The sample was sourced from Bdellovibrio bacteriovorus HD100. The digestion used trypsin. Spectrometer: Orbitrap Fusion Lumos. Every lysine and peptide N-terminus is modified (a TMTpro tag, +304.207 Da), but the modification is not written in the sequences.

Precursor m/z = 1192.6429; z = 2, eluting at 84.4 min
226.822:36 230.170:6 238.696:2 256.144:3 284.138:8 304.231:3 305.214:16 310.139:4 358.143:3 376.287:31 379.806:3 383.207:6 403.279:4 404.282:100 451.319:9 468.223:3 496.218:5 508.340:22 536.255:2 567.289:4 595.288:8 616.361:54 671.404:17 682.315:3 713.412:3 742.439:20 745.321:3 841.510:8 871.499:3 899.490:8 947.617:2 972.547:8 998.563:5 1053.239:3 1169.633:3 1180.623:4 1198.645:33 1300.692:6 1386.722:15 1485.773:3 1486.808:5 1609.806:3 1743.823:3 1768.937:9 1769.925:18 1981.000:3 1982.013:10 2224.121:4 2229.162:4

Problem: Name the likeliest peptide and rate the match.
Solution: VPDPWVSTPEMVAYGK (prob. 99%)

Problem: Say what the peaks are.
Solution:
| m/z | ion |
|---|---|
| 256.14 | int PW-28 |
| 284.14 | int PW |
| 305.21 | cleaved tag |
| 310.14 | int PDP |
| 358.14 | int PEM |
| 376.29 | a1 |
| 383.21 | int PWV |
| 404.28 | b1 |
| 451.32 | y1 |
| 496.22 | int PDPW |
| 508.34 | y2 |
| 595.29 | int PDPWV |
| 616.36 | b3 |
| 671.40 | y3 |
| 682.32 | int PDPWVS |
| 713.41 | b4 |
| 742.44 | y4 |
| 841.51 | y5 |
| 871.50 | a5 |
| 899.49 | b5 |
| 972.55 | y6 |
| 998.56 | b6 |
| 1180.62 | y8-18 |
| 1198.65 | y8 |
| 1386.72 | y10 |
| 1768.94 | y13 |
| 1981.00 | y15 |

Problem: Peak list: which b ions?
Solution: b1, b3, b4, b5 and b6.